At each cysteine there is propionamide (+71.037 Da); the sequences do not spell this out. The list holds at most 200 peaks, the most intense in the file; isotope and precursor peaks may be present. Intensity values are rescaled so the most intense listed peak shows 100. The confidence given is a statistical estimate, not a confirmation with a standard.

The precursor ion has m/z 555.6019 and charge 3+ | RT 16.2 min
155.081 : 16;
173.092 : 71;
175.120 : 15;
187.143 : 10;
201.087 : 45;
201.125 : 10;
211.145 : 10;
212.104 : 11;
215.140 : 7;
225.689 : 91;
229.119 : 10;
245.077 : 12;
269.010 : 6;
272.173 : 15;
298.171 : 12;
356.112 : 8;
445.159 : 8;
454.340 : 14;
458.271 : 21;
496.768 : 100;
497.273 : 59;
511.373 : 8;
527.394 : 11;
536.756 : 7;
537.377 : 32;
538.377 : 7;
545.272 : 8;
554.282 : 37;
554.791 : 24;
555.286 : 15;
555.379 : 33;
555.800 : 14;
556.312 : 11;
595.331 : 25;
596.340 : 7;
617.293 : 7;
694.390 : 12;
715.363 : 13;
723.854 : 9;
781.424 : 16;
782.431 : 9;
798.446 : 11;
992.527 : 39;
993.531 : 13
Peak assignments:
496.77  y9^2
173.09  a2
497.27  y9^2 iso1
201.09  b2
992.53  y9
595.33  y5
458.27  y4
781.42  y7
272.17  y2
175.12  y1
993.53  y9 iso1
245.08  ED internal
694.39  y6
298.17  y5^2
212.10  PN internal
201.13  DI-CO internal
229.12  DI internal
782.43  y7 iso1
723.85  y13-H2O^2
545.27  y10-H2O^2
445.16  b4
Best match: AEEDIDPNSVHSVPR
Conf.: very high
Calculated mass: 1663.7802 Da | Share of listed intensity explained: 57% | Bond coverage: 9 of 14 | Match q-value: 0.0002 | Protein match: Fibulin-2 (Fbln2, P37889) | Protein positions: 407-421 | Taxon: Mus musculus | Precursor neutral mass: 1663.784 Da

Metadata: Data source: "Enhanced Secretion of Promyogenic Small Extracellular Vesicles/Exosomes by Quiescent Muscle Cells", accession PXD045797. The sample is from Mus musculus. The study asks how small extracellular vesicles (exosomes) secreted by C2C12 muscle cells differ between cell states: proliferating myoblasts, quiescent (G0) myoblasts and differentiated myotubes. Exosomes were purified by ultracentrifugation and profiled by LC-MS/MS proteomics. Sample conditions: strain: C2C12A2 myoblast subclone; material: small extracellular vesicles (exosomes) from culture supernatant; extract: ultracentrifugation exosome pellet, SDS-PAGE in-gel trypsin digest. Digested with trypsin. MS2 spectra: HCD, acquired on Orbitrap Exploris 240.